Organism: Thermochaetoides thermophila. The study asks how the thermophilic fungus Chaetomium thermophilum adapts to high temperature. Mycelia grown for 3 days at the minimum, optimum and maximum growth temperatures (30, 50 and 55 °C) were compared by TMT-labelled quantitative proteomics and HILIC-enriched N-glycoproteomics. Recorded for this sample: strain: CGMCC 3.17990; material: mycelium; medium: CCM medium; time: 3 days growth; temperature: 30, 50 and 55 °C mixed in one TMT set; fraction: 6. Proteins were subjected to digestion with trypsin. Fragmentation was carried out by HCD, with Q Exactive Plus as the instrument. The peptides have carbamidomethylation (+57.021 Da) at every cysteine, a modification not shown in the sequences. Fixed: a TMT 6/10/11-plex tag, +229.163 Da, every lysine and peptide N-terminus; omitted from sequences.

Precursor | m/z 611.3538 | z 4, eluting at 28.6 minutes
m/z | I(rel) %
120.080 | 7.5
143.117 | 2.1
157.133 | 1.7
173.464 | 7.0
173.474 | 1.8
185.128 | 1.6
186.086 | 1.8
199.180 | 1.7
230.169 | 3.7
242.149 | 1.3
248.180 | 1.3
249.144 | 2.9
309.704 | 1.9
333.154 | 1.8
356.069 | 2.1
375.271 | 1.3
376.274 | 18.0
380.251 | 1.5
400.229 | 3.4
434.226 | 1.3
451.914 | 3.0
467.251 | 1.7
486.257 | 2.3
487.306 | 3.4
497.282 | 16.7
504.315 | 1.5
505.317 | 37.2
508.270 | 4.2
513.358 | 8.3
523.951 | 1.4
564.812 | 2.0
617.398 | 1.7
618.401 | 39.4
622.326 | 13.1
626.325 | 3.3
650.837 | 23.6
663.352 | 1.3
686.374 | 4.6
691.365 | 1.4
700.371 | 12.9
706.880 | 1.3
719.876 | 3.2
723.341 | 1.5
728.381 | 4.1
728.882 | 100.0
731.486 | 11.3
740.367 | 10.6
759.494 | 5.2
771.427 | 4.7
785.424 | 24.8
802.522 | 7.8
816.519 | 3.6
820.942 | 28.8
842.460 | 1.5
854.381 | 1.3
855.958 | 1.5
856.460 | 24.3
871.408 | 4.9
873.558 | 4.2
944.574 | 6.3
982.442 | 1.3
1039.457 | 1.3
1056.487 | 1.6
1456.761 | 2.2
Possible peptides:
- TTRPAGSDIDGVGIAAILEK (prob. 99%)
Modified residues: only the fixed ones | Molecular formula: C101[13C]8H186N26[15N]2O34 | Backbone bonds with an ion: 12 of 19 | Species: Chaetomium thermophilum | Neutral mass: 2441.386 Da | Order taken from the database: T1-D8
Annotation:
  376.27 y1
  505.32 y2
  618.40 y3
  309.70 y3(2+)
  731.49 y4
  802.52 y5
  873.56 y6
  508.27 b8(2+)
  564.81 b9(2+)
  622.33 b10(2+)
  650.84 b11(2+)
  700.37 b12(2+)
  1456.76 b13
  728.88 b13(2+)
  785.42 b14(2+)
  820.94 b15(2+)
  856.46 b16(2+)
  487.31 y2-H2O
  691.37 b12-H2O(2+)
  719.88 b13-H2O(2+)
  157.13 IA-CO internal
  185.13 IA internal
  242.15 GIA internal
  230.17 tag ion